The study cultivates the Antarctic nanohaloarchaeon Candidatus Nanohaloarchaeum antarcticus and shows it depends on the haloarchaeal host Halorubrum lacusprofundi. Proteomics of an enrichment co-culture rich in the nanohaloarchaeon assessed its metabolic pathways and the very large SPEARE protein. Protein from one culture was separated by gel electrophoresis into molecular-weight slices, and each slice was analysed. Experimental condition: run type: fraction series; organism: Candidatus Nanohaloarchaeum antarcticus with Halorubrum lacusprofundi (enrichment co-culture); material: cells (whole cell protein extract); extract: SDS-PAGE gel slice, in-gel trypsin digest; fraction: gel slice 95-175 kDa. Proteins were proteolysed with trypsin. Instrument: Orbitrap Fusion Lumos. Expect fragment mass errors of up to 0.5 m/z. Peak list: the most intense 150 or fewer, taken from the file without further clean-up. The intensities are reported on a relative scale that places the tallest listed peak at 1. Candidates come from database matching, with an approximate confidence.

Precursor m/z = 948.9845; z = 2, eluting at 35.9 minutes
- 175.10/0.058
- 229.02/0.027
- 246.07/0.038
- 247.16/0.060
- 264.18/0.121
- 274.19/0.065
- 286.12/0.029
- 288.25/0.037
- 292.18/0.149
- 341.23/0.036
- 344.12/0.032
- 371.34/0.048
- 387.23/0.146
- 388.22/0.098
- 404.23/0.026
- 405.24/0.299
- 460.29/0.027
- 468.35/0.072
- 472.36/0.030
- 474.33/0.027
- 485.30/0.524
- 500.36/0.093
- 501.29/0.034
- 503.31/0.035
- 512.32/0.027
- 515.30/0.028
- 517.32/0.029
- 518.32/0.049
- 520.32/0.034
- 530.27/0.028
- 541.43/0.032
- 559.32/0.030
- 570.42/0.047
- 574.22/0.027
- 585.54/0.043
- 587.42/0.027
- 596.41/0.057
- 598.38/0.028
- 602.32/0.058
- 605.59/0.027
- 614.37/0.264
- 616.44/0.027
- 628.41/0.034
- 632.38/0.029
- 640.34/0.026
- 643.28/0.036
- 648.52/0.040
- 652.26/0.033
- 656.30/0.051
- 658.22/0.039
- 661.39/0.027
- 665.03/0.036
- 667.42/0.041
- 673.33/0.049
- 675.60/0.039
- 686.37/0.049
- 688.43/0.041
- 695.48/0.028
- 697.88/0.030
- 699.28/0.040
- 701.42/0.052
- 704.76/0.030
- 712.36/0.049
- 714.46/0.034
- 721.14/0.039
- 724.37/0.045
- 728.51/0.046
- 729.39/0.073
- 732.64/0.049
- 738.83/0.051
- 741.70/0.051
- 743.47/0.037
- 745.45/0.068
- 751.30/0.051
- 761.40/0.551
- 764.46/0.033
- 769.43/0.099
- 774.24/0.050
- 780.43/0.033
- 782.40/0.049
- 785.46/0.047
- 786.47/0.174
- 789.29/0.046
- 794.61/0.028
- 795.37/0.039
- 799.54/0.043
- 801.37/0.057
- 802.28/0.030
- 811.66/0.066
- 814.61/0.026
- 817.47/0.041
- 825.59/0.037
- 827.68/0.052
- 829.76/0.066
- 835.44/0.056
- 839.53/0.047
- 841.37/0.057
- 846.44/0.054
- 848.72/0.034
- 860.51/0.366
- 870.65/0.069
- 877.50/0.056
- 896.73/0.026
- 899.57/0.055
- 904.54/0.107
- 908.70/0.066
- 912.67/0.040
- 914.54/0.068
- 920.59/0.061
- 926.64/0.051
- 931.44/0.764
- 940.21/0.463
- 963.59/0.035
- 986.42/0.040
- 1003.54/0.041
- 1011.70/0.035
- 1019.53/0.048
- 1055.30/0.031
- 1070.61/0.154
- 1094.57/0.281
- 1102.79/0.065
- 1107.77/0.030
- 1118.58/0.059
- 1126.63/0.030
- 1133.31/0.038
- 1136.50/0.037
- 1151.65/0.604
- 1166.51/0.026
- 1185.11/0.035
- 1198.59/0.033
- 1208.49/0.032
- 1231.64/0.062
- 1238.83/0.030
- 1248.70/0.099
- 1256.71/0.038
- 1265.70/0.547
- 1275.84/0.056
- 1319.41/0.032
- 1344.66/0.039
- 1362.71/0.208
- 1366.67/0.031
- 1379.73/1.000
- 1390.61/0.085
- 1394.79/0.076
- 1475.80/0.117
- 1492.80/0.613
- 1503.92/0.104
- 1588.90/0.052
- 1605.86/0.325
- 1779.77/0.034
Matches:
  QYLLNNGYAVFEPNVR (almost certain, 99%)
Elemental formula: C87H129N23O25; Error: +0.8 ppm; Backbone bonds with an ion: 11 of 15; Order not fixed by the main ion series: Q1-Y2, F11-E12, P13-V15
Fragment assignments: 1379.73 y12, 931.44 y8, 1492.80 y13, 1151.65 y10, 761.40 y6, 1265.70 y11, 485.30 y4, 940.21 precursor-H2O++, 860.51 y7, 1605.86 y14, 405.24 b3, 1094.57 y9, 614.37 y5 or b5-H2O, 1362.71 y12-NH3, 786.47 b7-NH3, 292.18 b2, 387.23 b3-H2O, 264.18 a2, 1475.80 y13-NH3, 1248.70 y11-NH3, 388.22 y3 or b3-NH3, 500.36 b4-H2O, 1394.79 b12-H2O, 729.39 b6-NH3, 914.54 y8-NH3, 1118.58 b10-H2O, 175.10 y1, 518.32 b4, 1019.53 b9-H2O, 785.46 b7-H2O, 632.38 b5